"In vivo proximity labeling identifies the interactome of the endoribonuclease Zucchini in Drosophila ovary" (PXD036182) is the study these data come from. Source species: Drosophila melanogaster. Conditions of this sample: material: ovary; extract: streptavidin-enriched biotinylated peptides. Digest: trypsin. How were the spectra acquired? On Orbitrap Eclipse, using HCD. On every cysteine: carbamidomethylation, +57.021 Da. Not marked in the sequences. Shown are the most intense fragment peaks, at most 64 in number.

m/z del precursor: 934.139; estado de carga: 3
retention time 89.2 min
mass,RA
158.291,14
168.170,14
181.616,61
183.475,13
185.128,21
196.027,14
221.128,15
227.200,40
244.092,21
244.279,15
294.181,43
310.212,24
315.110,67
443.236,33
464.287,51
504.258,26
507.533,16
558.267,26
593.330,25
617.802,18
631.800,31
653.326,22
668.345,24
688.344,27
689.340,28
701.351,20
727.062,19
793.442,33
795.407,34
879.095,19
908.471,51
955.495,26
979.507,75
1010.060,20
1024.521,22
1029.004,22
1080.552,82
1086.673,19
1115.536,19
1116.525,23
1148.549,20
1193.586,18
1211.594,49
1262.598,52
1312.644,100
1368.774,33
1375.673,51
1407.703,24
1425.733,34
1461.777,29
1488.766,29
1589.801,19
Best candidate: ATNRPQLSSCFLLTMTADSIEGIFK
Match probability: 99%
Molecular formula: C122H198N32O39S2; Share of listed intensity explained: 59%; Protein: Ribonucleoside-diphosphate reductase large subunit (RnrL, P48591); Protein's organism: Drosophila melanogaster; Observed mass: 2799.395 Da; Termini: one end was not made by the enzyme
Identified fragments:
- y2, 294.181
- b4, 443.236
- y4, 464.287
- b10++, 558.267
- y5, 593.330
- b11++, 631.800
- b6, 668.345
- b12++, 688.344
- y7, 793.442
- b14++, 795.407
- y8, 908.471
- b9, 955.495
- y9, 979.507
- y10, 1080.552
- b10, 1115.536
- y11-H2O, 1193.586
- y11, 1211.594
- b11, 1262.598
- y12, 1312.644
- b12, 1375.673
- y13-H2O, 1407.703
- y13, 1425.733
- b13, 1488.766
- b14, 1589.801